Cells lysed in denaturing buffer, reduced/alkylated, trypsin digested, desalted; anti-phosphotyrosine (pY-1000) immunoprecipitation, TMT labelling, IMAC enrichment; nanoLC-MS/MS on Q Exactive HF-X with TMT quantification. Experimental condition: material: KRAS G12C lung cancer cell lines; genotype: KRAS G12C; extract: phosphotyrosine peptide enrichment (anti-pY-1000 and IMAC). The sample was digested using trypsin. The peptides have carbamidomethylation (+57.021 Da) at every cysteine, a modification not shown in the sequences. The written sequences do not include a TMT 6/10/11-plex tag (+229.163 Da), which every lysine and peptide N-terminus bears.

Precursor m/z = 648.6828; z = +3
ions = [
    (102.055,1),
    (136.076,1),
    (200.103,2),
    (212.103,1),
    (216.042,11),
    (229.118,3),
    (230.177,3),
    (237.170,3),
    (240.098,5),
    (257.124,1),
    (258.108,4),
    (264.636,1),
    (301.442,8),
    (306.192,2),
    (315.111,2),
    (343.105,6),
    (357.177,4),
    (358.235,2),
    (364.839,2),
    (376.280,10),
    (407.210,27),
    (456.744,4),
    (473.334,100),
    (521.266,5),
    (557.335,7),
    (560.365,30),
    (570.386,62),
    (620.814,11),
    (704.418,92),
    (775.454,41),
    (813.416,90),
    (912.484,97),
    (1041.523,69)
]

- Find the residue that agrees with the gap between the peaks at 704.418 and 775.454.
  The spacing of 71.036 matches alanine (A), whose residue mass is 71.037.

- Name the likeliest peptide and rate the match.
  QLVY(ph)VEQAGSSPK
Confidence in the match: very high

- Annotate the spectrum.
  imm. E (102.055) | imm. Y (136.076) | int QA (200.103) | imm. Y(ph) (216.042) | int VE (229.118) | y2++ (237.170) | int EQ-H2O (240.098) | int EQ (258.108) | int VEQ (357.177) | b1+ (358.235) | y1+ (376.280) | y2+ (473.334) | y3+ (560.365) | b3+ (570.386) | y5+ (704.418) | y6+ (775.454) | b4+ (813.416) | b5+ (912.484) | b6+ (1041.523)

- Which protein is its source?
  Rho GTPase-activating protein 39 (ARHGAP39, Q9C0H5), residues 397 to 409.

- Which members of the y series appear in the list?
  y1, y2, y3, y5 and y6.

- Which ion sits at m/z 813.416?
  That's b4+ at m/z 813.416, in other words the first 4 residues (QLVY), charge 1+.

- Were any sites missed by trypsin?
  It has none.